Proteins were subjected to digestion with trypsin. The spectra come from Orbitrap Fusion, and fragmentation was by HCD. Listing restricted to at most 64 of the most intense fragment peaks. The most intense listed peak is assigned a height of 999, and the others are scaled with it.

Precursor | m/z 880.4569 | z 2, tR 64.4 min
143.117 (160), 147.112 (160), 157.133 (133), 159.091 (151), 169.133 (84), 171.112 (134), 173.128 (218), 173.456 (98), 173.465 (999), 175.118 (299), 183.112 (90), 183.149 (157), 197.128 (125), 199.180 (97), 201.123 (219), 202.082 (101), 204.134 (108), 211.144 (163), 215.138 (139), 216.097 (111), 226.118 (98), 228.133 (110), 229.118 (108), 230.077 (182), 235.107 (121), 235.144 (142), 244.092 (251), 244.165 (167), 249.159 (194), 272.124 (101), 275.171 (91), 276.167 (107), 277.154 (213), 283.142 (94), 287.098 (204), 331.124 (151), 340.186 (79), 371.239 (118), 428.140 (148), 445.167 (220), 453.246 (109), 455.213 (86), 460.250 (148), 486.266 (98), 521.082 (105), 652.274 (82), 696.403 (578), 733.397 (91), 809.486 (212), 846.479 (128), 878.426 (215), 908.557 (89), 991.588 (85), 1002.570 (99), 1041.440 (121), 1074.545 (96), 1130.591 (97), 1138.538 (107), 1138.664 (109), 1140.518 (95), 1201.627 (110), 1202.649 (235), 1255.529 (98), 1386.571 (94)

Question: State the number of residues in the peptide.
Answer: It has 15 residues.

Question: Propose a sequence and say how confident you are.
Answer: NSQDIFM(+15.99)VLPINQPK
Conf.: firm, 99%

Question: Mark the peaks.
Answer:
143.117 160 ?
147.112 160 y1
157.133 133 ?
159.091 151 ?
169.133 84 ?
171.112 134 ?
173.128 218 ?
173.456 98 ?
173.465 999 ?
175.118 299 ?
183.112 90 ?
183.149 157 ?
197.128 125 ?
199.180 97 ?
201.123 219 ?
202.082 101 b2
204.134 108 ?
211.144 163 ?
215.138 139 ?
216.097 111 ?
226.118 98 ?
228.133 110 ?
229.118 108 ?
230.077 182 ?
235.107 121 ?
235.144 142 ?
244.092 251 ?
244.165 167 y2
249.159 194 ?
272.124 101 ?
275.171 91 ?
276.167 107 ?
277.154 213 ?
283.142 94 ?
287.098 204 ?
331.124 151 internal SQD
340.186 79 ?
371.239 118 ?
428.140 148 b4-NH3
445.167 220 b4
453.246 109 internal PINQ
455.213 86 ?
460.250 148 ?
486.266 98 y4
521.082 105 ?
652.274 82 ?
696.403 578 y6
733.397 91 ?
809.486 212 y7
846.479 128 ?
878.426 215 ?
908.557 89 y8
991.588 85 y9-CH4SO
1002.570 99 ?
1041.440 121 ?
1074.545 96 ?
1130.591 97 ?
1138.538 107 ?
1138.664 109 y10-CH4SO
1140.518 95 ?
1201.627 110 ?
1202.649 235 y10
1255.529 98 ?
1386.571 94 ?

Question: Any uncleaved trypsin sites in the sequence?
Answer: Zero.

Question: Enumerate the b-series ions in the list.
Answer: b2 and b4.

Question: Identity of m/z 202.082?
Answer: m/z: 202.082 | Ion: b2 | Description: the first 2 residues (NS), charge 1+